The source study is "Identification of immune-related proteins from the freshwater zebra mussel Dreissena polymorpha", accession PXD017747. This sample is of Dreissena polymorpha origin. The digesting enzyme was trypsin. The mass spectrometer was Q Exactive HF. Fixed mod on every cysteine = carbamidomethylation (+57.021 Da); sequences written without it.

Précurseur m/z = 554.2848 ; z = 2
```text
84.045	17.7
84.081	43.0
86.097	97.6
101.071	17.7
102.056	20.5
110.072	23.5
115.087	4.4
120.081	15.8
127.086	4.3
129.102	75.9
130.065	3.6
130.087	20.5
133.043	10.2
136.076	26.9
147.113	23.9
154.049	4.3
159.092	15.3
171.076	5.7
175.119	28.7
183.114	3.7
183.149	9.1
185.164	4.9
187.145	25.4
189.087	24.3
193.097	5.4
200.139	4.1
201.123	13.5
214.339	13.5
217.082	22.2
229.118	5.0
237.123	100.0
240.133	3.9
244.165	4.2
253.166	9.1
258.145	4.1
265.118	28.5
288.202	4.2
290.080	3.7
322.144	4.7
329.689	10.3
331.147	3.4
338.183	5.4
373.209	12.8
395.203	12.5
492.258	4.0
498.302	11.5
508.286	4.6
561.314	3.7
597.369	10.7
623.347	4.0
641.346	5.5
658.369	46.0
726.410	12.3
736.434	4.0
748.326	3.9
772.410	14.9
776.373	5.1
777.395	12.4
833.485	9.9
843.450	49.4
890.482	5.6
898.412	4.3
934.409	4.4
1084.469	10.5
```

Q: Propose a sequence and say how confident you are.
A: TYANPCILR
Reliability: 99%

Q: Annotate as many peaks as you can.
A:
237.123,a2
86.097,imm. L/I
843.450,y7
658.369,y5
175.119,y1
265.118,b2
136.076,imm. Y
772.410,y6
329.689,y5^2
133.043,imm. C(cam)
641.346,y5-NH3
288.202,y2
561.314,y4

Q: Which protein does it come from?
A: Kazal-like domain-containing protein (DPMN_037644, A0A9D4MDT3), residues 41 to 49.

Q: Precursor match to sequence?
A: +0.7 ppm, based on a calculated m/z of 554.2844.